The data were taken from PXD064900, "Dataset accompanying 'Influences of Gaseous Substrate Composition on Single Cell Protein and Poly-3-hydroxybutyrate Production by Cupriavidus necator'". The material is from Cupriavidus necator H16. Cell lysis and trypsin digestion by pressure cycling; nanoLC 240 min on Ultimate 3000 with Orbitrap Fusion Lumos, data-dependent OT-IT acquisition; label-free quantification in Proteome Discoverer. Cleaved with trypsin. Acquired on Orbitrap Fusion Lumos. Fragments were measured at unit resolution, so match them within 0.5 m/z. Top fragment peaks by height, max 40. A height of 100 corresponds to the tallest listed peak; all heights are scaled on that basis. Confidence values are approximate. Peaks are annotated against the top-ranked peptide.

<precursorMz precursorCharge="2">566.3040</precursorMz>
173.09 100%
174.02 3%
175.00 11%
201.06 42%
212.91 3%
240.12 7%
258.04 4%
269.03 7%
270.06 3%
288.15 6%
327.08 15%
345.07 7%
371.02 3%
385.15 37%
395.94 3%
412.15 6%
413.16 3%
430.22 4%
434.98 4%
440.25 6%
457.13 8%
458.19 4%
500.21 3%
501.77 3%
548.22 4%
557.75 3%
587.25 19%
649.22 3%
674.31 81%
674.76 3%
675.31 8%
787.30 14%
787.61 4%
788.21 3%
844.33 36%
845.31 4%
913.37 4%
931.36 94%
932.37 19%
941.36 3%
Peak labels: y1 +R 175.00, y3 +PI 385.15, y4 +D 500.21, y5 +S 587.25, y6 +S 674.31, y7 +L 787.30, y9 +SG 931.36, b2 +SL 201.06, b4 +SG 345.07, b5 +L 458.19, y9-H2O 913.37, b4-H2O 327.08, b5-H2O 440.25, a2 173.09, a5 430.22, y8 or b9 844.33, y9 13C 932.37
Top candidate: SLSGLSSDPIR
Estimated probability: 99%
Other possibilities: -
Formula: C47H82N14O18
Bonds covered: 7 of 10
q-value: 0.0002
From protein: Cbb3-type cytochrome c oxidase subunit (ccoP, Q0K9A9)
Position in protein: 207-217
Protein's organism: Cupriavidus necator
Observed mass: 1130.593 Da
Order taken from the database: S1-L2, S3-G4, P9-I10